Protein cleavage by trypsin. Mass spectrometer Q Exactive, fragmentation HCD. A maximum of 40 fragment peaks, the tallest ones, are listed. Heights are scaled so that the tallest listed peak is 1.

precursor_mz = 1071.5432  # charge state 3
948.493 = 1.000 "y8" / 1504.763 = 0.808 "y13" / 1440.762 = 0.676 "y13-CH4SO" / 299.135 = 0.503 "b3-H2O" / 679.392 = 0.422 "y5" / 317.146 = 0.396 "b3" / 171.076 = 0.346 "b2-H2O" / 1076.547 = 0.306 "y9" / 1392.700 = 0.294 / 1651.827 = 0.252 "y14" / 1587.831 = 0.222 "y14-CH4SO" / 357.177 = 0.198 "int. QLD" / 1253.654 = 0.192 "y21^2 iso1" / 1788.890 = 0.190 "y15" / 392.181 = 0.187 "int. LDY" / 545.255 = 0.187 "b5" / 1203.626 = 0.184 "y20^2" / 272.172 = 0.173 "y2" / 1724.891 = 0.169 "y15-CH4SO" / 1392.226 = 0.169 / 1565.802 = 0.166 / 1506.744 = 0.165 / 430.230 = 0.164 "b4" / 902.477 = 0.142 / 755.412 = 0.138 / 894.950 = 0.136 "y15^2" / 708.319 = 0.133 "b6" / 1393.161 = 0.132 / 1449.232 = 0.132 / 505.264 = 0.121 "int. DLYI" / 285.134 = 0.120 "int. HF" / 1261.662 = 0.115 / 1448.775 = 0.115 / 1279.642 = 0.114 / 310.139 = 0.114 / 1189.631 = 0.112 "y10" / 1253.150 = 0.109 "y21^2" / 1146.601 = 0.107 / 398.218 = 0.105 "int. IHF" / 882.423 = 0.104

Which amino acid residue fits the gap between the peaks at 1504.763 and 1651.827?
For a gap of 147.064, the match is phenylalanine (F), with residue mass 147.068.

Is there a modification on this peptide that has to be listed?
Yes, it bears oxidation on M16.

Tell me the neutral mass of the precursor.
From (m/z − 1.00728) × 3 we get 3211.608 Da.

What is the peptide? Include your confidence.
STQLDYVDLYIIHFPM[+15.9949]ALQPGDIFFPR 0.99

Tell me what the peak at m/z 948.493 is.
Ion y8 is the peak at m/z 948.493: the last 8 residues (PGDIFFPR), charge 1+.

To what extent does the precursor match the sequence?
The error is +0.8 ppm relative to the theoretical m/z of 1071.5424.

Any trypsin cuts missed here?
Count: 0.

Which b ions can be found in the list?
b3, b4, b5 and b6.